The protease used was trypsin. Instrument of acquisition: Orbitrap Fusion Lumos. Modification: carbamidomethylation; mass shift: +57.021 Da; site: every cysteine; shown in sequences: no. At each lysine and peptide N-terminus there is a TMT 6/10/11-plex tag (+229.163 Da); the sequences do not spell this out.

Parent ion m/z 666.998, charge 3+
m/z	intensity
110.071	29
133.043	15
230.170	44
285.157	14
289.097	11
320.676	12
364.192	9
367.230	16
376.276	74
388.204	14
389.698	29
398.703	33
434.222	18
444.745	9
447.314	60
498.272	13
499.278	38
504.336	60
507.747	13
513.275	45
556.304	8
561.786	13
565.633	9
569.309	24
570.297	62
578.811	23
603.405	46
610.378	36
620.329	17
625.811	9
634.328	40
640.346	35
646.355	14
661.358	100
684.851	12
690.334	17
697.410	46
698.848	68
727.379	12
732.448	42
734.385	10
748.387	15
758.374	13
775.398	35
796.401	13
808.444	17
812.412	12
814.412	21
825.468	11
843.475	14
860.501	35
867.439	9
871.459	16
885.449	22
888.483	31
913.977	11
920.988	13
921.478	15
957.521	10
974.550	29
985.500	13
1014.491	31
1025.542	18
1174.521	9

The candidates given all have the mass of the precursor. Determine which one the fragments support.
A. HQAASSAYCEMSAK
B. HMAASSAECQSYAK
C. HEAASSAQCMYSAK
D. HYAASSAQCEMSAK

Pick B, HMAASSAECQSYAK.

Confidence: high
Peak identities:
- y1+ +K, 376.276
- y2+ +A, 447.314
- y3+ +Y, 610.378
- y4+ +S, 697.410
- y5+ +Q, 825.468
- y6+ +C, 985.500
- b1+ +H, 367.230
- b2+ +M, 498.272
- b3+ +A, 569.309
- b3++, 285.157
- b4+ +A, 640.346
- b4++, 320.676
- b5+ +S, 727.379
- b5++, 364.192
- b6+ +S, 814.412
- b7+ +A, 885.449
- b8+ +E, 1014.491
- b8++, 507.747
- b9+ +C, 1174.521
- y5-NH3+, 808.444
- b6-H2O+, 796.401
- b6-H2O++, 398.703
- b7-H2O+, 867.439
- b7-H2O++, 434.222
- imm. H, 110.071
- imm. C(cam), 133.043
- intact tag, 230.170